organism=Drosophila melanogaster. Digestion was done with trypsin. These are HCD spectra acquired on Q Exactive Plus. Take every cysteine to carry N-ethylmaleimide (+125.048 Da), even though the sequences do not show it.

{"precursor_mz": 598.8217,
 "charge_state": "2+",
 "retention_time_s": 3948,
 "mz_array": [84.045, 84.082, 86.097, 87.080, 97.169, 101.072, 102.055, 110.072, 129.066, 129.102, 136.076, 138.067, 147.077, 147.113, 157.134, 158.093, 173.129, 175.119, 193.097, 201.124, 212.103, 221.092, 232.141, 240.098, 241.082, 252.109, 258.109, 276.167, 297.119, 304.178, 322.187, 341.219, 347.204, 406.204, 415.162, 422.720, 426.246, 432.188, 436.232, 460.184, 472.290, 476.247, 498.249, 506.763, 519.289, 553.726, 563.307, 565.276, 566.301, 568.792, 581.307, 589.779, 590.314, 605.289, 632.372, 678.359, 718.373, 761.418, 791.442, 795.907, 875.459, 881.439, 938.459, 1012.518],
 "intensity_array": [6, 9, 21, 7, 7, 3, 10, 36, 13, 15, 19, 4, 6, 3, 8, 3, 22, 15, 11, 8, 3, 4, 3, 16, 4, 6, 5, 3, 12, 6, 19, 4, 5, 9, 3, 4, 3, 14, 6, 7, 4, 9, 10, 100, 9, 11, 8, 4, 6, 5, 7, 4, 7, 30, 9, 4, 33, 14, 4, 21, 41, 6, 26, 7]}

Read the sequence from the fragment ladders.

The neutral mass of the precursor (m/z 598.8217, 2+) is 1195.629 Da.

y ladder, read from the C-terminal end, beginning with water plus a proton (19.018):
y1 175.119: +156.101 = R
y2 232.141: +57.022 = G
y4 406.204: +174.063 = a mass that would fit S + S
y5 519.289: +113.085 = L/I
y6 632.372: +113.083 = L/I
y7 761.418: +129.046 = E
y8 875.459: +114.041 = N
y9 1012.518: +137.059 = H
Remaining mass between the last y ion and MH+: 184.12 = a mass that would fit A + L/I

Here is the b series, read from the N-terminus and starting from a proton (1.007):
b? 322.187: +321.180 = an unresolved gap
b? 436.232: +114.045 = N
b? 565.276: +129.044 = E
b? 678.359: +113.083 = L/I
b? 791.442: +113.083 = L/I

The steps fix {184.12}HNELL{174.063}GR, where a mass stands for residues that they leave open. L stands for leucine or isoleucine, which have the same mass.

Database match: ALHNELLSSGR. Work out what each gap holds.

Gap 184.12 -> AL (184.121)
Gap 174.063 -> SS (174.064)
The peptide's calculated mass is 1195.631 Da.

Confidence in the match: 0.99
Matched peaks:
- 175.119: y1+
- 232.141: y2+
- 406.204: y4+
- 519.289: y5+
- 632.372: y6+
- 761.418: y7+
- 875.459: y8+
- 1012.518: y9+
- 506.763: y9++
- 563.307: y10++
- 322.187: b3+
- 436.232: b4+
- 565.276: b5+
- 678.359: b6+
- 791.442: b7+
- 158.093: y1-NH3+
- 498.249: y9-NH3++
- 304.178: b3-H2O+
- 157.134: a2+
- 590.314: precursor-NH3++
- 173.129: int. LS-CO
- 201.124: int. LS
- 252.109: int. HN
- 84.045: imm E-H2O
- 86.097: imm L/I
- 102.055: imm E
- 110.072: imm H
Likely co-fragmented peptide: EQGYIEEATR (2+, m/z 598.28): b2+ 258.109, y2+ 276.167, y3+ 347.204, y4+ 476.247, y5+ 605.289, y6+ 718.373, y7+ 881.439, y8+ 938.459